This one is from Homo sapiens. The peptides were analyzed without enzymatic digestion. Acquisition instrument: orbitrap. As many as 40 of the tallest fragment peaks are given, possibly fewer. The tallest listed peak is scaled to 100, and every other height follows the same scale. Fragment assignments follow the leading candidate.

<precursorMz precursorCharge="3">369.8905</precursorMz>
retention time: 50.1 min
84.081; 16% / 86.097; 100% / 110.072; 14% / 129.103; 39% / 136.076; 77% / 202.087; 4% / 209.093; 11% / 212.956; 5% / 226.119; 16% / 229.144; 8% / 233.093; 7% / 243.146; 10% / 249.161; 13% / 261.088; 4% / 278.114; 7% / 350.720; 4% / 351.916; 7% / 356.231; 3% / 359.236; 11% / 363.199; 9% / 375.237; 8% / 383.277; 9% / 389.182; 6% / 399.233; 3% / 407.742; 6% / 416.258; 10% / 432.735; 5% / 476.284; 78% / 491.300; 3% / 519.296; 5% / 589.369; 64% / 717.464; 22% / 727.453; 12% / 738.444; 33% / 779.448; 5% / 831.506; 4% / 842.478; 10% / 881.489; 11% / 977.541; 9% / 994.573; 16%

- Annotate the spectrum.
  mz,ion
375.237,y3 +SRL
476.284,y4 +T
589.369,y5 +I
717.464,y6 +K
359.236,y6++
831.506,y7 +N
416.258,y7++
994.573,y8 +Y
519.296,b4
350.720,y6-NH3++
407.742,y7-NH3++
977.541,y8-NH3
249.161,a2
491.300,a4
243.146,int NK
278.114,int YN
356.231,int NKI
84.081,imm K-NH3
86.097,imm L/I
136.076,imm Y

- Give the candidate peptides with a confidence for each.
  LYNKITSRL 99%

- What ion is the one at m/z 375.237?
  The peak at m/z 375.237 is y3: the last 3 residues (SRL), charge 1+.

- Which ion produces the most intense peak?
  m/z 86.097 represents imm L/I, namely the immonium ion of leucine or isoleucine.